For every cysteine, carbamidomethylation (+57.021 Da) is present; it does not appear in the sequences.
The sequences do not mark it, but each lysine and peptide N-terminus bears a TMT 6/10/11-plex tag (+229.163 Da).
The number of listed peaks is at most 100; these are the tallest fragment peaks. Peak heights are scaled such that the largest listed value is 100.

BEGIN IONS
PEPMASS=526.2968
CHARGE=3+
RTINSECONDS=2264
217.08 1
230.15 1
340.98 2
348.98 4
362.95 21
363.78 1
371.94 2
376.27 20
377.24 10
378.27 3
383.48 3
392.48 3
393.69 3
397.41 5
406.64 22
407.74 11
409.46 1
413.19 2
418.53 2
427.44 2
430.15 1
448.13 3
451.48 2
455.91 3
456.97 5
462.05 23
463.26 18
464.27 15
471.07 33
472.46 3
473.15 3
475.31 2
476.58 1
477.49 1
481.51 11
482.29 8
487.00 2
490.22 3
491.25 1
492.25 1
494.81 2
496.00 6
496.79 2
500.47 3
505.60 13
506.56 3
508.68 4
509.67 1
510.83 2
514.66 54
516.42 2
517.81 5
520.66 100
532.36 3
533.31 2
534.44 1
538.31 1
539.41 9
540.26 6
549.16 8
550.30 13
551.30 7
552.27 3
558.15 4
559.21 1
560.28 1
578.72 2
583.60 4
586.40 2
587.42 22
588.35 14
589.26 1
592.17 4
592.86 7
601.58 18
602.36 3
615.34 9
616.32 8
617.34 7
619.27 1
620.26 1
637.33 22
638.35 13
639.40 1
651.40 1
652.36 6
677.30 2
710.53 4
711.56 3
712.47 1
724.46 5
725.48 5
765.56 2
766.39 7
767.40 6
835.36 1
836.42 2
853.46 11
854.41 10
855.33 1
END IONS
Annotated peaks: 376.27 = y1 +K, 463.26 = y2 +S, 550.30 = y3 +S, 637.33 = y4 +S, 766.39 = y5 +E, 853.46 = y6 +S, 587.42 = b3 +FPL, 724.46 = b4 +H, 362.95 = b4++, 406.64 = b5++ +S, 471.07 = b6++ +E, 514.66 = b7++ +S, 601.58 = b9++ +SS, 532.36 = y3-H2O, 520.66 = p-H2O+++
Likeliest peptide: FPLHSESSSK (0.99)
Modifications: only the fixed ones
Molecular formula: C65[13C]8H115N15[15N]2O21
Calculated monoisotopic mass: 1575.8663 Da
Mass error: +1.5 ppm
Bond coverage: 7 of 9
Protein match: XIAP-associated factor 1 (XAF1, Q6GPH4)
Position in protein: 220-229

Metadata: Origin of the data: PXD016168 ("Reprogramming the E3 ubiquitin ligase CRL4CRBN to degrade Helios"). Taxonomy: Homo sapiens. Sample conditions: run type: fraction series; strain: Jurkat; material: cells; health: T-cell acute lymphoblastic leukemia cell line; time: 4 hours; tmt channels: vehicle (DMSO) x3, ALV1 1 µM, ALV2 1 µM; fraction: 2. The peptides result from digestion with trypsin. Instrument = Orbitrap Fusion Lumos; fragmentation = CID. Fragment m/z values are accurate only to about 0.5.